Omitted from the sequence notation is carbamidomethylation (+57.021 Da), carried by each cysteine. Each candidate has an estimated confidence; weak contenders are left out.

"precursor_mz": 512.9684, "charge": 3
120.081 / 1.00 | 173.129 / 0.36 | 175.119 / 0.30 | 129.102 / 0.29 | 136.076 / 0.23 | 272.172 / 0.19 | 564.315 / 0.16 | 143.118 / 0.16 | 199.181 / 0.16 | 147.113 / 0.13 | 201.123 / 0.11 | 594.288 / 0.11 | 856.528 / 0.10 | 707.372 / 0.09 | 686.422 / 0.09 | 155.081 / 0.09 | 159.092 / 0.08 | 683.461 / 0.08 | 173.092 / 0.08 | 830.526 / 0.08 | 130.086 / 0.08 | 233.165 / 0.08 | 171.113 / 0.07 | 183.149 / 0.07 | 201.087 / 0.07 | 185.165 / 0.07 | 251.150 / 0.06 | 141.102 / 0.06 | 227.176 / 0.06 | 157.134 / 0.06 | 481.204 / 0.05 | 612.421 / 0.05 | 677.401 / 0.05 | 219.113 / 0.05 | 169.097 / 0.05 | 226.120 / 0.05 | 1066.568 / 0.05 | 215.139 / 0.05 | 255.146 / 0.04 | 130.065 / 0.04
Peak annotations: y_1 (175.119), y_5 (612.421), y_6 (683.461), y_7 (830.526), b_2 (251.150), b_4 (481.204), b_5 (594.288), b_6 (707.372), imm(F) (120.081)
Call: LHDDLIFAVPLKR [99%]
Modified residues: none; Calculated monoisotopic mass: 1535.8824 Da; Share of listed intensity explained: 36%; Bonds covered: 7 of 12; Residues the ladder does not order: L1-H2, V9-K12

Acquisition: Peptides were produced with trypsin as the protease. The mass spectrometer used was Q Exactive HF, with HCD as the fragmentation method.